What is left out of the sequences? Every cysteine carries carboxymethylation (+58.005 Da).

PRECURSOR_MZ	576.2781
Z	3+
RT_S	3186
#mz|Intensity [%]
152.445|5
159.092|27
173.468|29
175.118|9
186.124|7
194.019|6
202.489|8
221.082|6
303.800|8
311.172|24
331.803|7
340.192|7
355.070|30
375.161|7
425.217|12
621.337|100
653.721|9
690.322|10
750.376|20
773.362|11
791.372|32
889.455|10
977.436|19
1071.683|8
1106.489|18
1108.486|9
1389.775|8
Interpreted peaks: 621.34: y5 | 791.37: b7 | 159.09: W immonium | 311.17: y5++ | 750.38: y6 | 977.44: b8 | 1106.49: b9 | 425.22: y3 | 773.36: b7-H2O | 690.32: b6 | 175.12: y1
Candidate sequences:
#1 AYRDPSTWEPVSYR | high, 90%
Molecular formula: C78H111N21O24
Mass error: +0.8 ppm
Explained intensity: 63%
Bond coverage: 6 of 13
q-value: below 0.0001
Observed mass: 1725.812 Da
Residues whose order the peaks leave open: A1-S6, P10-V11, S12-Y13

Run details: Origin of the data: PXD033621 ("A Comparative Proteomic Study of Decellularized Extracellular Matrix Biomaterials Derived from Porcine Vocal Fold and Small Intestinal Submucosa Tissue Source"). The sample originates from Sus scrofa. Sample details: material: vocal fold; treatment: native (not decellularized). Enzyme used for proteolysis: trypsin. Recorded on Orbitrap Fusion.